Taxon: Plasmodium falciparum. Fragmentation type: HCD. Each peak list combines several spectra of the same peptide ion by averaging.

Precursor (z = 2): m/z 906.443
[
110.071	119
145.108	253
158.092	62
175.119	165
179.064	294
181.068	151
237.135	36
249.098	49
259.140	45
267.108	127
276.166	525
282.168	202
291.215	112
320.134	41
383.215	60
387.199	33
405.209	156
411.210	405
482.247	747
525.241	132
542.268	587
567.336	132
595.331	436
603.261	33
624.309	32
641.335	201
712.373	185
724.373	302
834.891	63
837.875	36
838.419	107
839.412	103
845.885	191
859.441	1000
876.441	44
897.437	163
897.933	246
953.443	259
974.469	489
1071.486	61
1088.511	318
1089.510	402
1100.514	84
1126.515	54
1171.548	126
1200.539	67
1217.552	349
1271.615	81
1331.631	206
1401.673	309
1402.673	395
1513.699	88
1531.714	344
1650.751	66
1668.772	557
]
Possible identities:
* [+144.1021]-HEALENDFAVHETR	0.99
Modifications: an iTRAQ 4-plex tag on the N-terminus
Elemental formula: C75[13C]3H118N23[15N]O26
Monoisotopic mass: 1810.8720 Da
Explained intensity: 80%
Peak identities:
y1: 175.119
y2: 276.166
y3: 405.209
y4: 542.268
y5: 641.335
y6: 712.373
y7: 859.441
y8: 974.469
y9: 1088.511
y10: 1217.552
y12: 1401.673
b1: 282.168
b2: 411.210
b3: 482.247
b4: 595.331
b5: 724.373
b6: 838.419
b7: 953.443
b8: 1100.514
b9: 1171.548
y1-NH3: 158.092
y2-NH3: 259.140
y3-H2O: 387.199
y4-NH3: 525.241
y5-NH3: 624.309
y9-NH3: 1071.486
y13-NH3: 1513.699
a2: 383.215
a4: 567.336
precursor-H2O^2+: 897.437
precursor-NH3^2+: 897.933
internal-VH: 237.135
internal-HE-H2O: 249.098
internal-HE: 267.108
immonium H: 110.071
cleaved tag: 145.108
b6 isotope: 839.412
y9 isotope: 1089.510
y12 isotope: 1402.673